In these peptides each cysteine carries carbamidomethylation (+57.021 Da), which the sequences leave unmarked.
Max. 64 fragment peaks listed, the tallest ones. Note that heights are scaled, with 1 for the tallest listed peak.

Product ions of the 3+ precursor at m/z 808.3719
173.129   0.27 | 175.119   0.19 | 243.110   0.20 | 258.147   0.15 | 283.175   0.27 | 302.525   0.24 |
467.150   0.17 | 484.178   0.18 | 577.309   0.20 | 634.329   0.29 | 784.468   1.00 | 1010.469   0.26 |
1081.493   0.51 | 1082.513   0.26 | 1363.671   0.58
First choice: QNSGDWDSVAPGKADNFGPSFAR (fairly high, 90%)
Modified residues: none | Molecular formula: C105H151N31O36 | Monoisotopic mass: 2422.0938 Da | Explained intensity: 56% | Backbone bonds with an ion: 7 of 22
Ions assigned:
1363.67  y13
1081.49  y10
634.33  y6
283.18  internal-PGK
1010.47  y9
243.11  b2
577.31  y5
175.12  y1
484.18  b5-18

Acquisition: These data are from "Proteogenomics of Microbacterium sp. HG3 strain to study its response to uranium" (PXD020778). Sample: Microbacterium sp. Proteins were separated by SDS-PAGE, gel bands were excised and digested with trypsin, and peptides were analysed by nanoLC-MS/MS with a 180-min gradient on a Q Exactive HF. Sample conditions: strain: HG3. For digestion, trypsin was used. Run on Q Exactive HF.